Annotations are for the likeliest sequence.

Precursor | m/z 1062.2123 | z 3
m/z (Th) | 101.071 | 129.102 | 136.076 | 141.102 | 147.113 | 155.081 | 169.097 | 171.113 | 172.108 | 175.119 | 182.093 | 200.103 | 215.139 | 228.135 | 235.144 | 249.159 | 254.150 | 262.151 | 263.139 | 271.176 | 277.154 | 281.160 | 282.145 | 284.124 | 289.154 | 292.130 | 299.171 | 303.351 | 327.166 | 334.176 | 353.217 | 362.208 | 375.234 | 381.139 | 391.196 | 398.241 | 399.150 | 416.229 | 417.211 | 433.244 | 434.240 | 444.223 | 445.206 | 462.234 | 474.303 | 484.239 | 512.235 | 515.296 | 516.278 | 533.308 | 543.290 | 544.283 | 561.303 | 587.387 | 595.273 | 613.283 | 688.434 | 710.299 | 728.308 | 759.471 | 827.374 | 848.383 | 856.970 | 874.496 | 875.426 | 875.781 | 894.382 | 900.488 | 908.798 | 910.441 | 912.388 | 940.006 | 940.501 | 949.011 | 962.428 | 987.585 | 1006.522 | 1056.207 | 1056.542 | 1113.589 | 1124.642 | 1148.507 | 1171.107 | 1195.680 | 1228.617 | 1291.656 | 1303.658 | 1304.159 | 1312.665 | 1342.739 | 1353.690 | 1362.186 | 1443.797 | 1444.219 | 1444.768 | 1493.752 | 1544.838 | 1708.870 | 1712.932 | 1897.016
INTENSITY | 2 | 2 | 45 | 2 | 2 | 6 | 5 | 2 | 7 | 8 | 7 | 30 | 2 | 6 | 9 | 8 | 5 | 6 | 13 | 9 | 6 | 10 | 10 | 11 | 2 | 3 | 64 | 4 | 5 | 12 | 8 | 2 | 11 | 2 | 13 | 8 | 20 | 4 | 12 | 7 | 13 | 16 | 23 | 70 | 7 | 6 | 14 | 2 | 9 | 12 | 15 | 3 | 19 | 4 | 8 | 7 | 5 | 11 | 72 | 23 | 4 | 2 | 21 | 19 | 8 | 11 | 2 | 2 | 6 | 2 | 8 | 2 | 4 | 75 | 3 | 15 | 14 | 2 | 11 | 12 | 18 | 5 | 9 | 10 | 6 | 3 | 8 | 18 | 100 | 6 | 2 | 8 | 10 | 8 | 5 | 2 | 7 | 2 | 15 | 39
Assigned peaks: 175.119 y1, 262.151 y2, 375.234 y3, 474.303 y4, 587.387 y5, 688.434 y6, 759.471 y7, 874.496 y8, 987.585 y9, 1124.642 y10, 1195.680 y11, 1342.739 y12, 1443.797 y13, 1544.838 y14, 1712.932 y16, 856.970 y16 2+, 900.488 y17 2+, 1897.016 y18, 949.011 y18 2+, 1006.522 y19 2+, 1113.589 y21 2+, 1171.107 y22 2+, 1228.617 y23 2+, 1312.665 y25 2+, 1362.186 y26 2+, 200.103 b2, 299.171 b3, 462.234 b4, 561.303 b5, 940.006 y18-H2O 2+, 940.501 y18-NH3 2+, 1303.658 y25-H2O 2+, 1304.159 y25-NH3 2+, 1353.690 y26-NH3 2+, 182.093 b2-H2O, 281.160 b3-H2O, 282.145 b3-NH3, 444.223 b4-H2O, 445.206 b4-NH3, 543.290 b5-H2O, 101.071 a1, 172.108 a2, 271.176 a3, 434.240 a4, 533.308 a5, 1056.207 precursor-H2O 3+, 1056.542 precursor-NH3 3+, 141.102 int(PA-CO), 169.097 int(PA), 171.113 int(AV), 215.139 int(LT), 235.144 int(VY-CO), 263.139 int(VY), 284.124 int(PAD), 334.176 int(AVY), 362.208 int(VYV), 399.150 int(PADD), 433.244 int(AVYV), 512.235 int(PADDL), 613.283 int(PADDLT), 136.076 immonium Y
Candidate: QAVYVPADDLTDPSPATTFAHLDATLVLSR [99%]
Formula: C142H222N36O47 | Calculated mass: 3183.6088 Da | Error: +2.0 ppm | Share of listed intensity explained: 78% | Precursor neutral mass: 3183.615 Da | Peptide ends: one end was not made by the enzyme | Order not fixed by the main ion series: Q1-A2, P6-A7, L10-T11, P15-A16

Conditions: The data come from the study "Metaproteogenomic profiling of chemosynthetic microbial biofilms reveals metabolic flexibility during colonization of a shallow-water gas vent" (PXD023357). Metaproteogenomic study of filamentous chemosynthetic microbial biofilms at a shallow-water CO2/H2S gas vent, comparing a young biofilm (grown 4 days on glass slides) with an established filament community on rocks. One sample of each stage was analysed by label-free metaproteomics, with metagenomes used for protein identification. Sample conditions: organism: microbial mat metagenome (Epsilon- and Gammaproteobacteria); material: filamentous microbial biofilm; setting: shallow-water marine gas vent, about 3 m depth; extract: total protein, Laemmli buffer and urea, in-gel trypsin digest; method: label-free nanoLC-MS/MS, C18, Q Exactive HF, data-dependent acquisition. The digestion used trypsin.